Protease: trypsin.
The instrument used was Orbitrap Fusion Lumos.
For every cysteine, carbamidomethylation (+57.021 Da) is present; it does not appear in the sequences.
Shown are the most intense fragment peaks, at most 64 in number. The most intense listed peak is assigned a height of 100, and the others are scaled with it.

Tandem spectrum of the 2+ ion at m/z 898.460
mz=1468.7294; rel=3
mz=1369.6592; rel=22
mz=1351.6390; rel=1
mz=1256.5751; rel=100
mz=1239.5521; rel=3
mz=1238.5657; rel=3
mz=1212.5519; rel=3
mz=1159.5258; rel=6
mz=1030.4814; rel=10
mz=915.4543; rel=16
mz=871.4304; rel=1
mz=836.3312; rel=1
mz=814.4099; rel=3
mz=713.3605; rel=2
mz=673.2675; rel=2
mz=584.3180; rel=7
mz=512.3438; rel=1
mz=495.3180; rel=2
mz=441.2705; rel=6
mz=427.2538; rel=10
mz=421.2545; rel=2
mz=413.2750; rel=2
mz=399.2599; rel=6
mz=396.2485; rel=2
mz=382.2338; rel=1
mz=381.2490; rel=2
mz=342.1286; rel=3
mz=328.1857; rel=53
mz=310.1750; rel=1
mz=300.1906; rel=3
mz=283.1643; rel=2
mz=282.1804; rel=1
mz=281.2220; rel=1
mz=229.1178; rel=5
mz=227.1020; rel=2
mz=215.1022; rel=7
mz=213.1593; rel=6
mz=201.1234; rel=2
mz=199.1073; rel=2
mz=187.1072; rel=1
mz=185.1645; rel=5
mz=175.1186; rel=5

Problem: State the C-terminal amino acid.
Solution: R, arginine.

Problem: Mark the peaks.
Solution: 175.1186 [y1+] | 421.2545 [y3+] | 584.3180 [y4+] | 713.3605 [y5+] | 814.4099 [y6+] | 915.4543 [y7+] | 1030.4814 [y8+] | 1159.5258 [y9+] | 1256.5751 [y10+] | 1369.6592 [y11+] | 1468.7294 [y12+] | 215.1022 [b2+] | 328.1857 [b3+] | 427.2538 [b4+] | 1238.5657 [y10-H2O+] | 1239.5521 [y10-NH3+] | 1351.6390 [y11-H2O+] | 310.1750 [b3-H2O+] | 187.1072 [a2+] | 300.1906 [a3+] | 399.2599 [a4+] | 185.1645 [internal LV-CO] | 199.1073 [internal PE-CO] | 201.1234 [internal DL-CO] | 213.1593 [internal LV] | 227.1020 [internal PE] | 229.1178 [internal DL] | 342.1286 [internal PED] | 441.2705 [internal DLVL] | 673.2675 [internal PEDTTE]

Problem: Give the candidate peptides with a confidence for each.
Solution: VDLVLPEDTTEYFVR (confident)